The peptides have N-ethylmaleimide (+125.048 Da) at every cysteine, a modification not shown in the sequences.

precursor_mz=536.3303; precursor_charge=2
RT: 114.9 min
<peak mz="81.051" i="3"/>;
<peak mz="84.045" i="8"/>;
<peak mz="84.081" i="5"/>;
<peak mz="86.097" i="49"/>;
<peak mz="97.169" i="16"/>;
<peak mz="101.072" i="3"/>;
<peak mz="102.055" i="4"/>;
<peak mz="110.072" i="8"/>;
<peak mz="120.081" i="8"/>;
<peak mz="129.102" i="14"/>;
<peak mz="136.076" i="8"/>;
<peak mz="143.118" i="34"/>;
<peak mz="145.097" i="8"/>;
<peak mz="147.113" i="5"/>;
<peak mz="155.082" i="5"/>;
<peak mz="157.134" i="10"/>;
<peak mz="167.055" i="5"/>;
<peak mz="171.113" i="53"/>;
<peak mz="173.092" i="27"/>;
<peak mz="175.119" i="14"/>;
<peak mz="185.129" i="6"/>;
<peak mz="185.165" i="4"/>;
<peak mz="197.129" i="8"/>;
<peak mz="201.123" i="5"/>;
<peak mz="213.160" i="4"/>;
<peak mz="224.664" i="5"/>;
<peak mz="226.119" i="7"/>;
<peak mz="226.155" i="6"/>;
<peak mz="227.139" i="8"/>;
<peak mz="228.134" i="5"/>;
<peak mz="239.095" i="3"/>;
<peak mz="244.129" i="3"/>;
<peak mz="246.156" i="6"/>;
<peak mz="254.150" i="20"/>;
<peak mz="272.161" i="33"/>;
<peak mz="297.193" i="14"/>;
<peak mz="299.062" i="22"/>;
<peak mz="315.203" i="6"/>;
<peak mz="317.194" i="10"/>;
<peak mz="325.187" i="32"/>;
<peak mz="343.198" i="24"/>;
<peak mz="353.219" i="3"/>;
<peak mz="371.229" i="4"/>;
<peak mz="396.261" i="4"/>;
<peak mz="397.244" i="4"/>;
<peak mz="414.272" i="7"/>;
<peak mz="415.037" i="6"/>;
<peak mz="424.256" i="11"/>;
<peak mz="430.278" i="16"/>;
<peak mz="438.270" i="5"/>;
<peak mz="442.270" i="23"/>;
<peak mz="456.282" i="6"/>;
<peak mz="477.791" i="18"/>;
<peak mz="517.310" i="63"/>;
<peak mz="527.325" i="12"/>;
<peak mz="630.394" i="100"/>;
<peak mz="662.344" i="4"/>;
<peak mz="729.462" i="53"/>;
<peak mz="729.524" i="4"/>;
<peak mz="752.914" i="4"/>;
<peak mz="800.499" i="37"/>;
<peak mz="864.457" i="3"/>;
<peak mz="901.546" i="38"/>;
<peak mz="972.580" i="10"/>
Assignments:
y6	630.394
y5	517.310
b2	171.113
y7	729.462
imm(L/I)	86.097
y9	901.546
y8	800.499
a2	143.118
b3	272.161
b4-H2O	325.187
int AT	173.092
b4	343.198
b5	442.270
b3-H2O	254.150
y10-H2O(2+)	477.791
y4	430.278
y1	175.119
precursor-H2O(2+)	527.325
b5-H2O	424.256
y10	972.580
y3	317.194
int IA-CO	157.134
int AT-CO	145.097
int ATA-H2O	226.119
a5	414.272
a4	315.203
y2	246.156
int IA	185.129
int LS	201.123
int AT-H2O	155.082
int AVLS	371.229
int VL	213.160
int VL-CO	185.165
int ATA	244.129
Proposed sequence: VATAVLSIAAR
Conf.: 0.99
Chemical formula: C47H86N14O14
Mass error: +1.2 ppm
Cleavages seen: 10 of 10
Protein's organism: Drosophila melanogaster

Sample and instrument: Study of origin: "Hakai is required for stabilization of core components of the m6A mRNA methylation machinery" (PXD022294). The sample under study is from Drosophila melanogaster. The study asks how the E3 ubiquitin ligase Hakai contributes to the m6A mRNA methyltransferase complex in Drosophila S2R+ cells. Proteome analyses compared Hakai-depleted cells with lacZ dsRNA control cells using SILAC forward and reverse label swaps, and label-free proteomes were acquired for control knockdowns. Sample details: strain: S2R+; material: cells; genotype: control knockdown (lacZ dsRNA). The digestion used trypsin. Measured on Q Exactive Plus (HCD).